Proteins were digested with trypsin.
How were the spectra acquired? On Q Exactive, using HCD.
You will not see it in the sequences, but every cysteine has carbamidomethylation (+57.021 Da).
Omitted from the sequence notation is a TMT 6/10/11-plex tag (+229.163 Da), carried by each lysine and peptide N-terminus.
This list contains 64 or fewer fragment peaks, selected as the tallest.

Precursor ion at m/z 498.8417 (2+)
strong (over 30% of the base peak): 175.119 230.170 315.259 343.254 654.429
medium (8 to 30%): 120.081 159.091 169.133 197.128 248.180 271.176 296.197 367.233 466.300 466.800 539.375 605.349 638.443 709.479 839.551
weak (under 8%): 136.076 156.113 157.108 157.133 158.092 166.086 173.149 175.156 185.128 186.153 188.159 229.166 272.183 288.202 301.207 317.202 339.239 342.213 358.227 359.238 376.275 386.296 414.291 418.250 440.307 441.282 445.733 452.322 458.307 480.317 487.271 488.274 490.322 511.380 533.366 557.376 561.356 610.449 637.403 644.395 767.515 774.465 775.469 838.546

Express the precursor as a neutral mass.
A neutral mass of 995.669 Da follows from (m/z − 1.00728) × 2.

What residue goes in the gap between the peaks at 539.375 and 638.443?
The residue mass of valine (V) is 99.068, which matches the gap of 99.068.

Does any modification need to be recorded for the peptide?
No, none.

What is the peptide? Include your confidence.
#1 IPVVAIR	0.90
#2 LPVVAIR	0.10

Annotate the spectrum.
y1-H2O (157.11) | int(AI-CO) (157.13) | y1-NH3 (158.09) | int(PV-CO) (169.13) | y1 (175.12) | int(AI) (185.13) | int(PV) (197.13) | intact tag (230.17) | y2-NH3 (271.18) | y2 (288.20) | int(PVV) (296.20) | a1 (315.26) | y3-NH3 (342.21) | b1 (343.25) | y3 (359.24) | int(PVVA) (367.23) | b2 (440.31) | y4-NH3 (441.28) | y4 (458.31) | int(PVVAI) (480.32) | a3 (511.38) | b3 (539.38) | y5 (557.38) | a4 (610.45) | y6-NH3 (637.40) | b4 (638.44) | y6 (654.43) | b5 (709.48)

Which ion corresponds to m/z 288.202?
The signal at m/z 288.202 is annotated y2: the last 2 residues (IR), charge 1+.

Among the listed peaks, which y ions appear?
y1, y2, y3, y4, y5 and y6.

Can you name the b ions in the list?
b1, b2, b3, b4 and b5.

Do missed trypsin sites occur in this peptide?
The peptide contains none.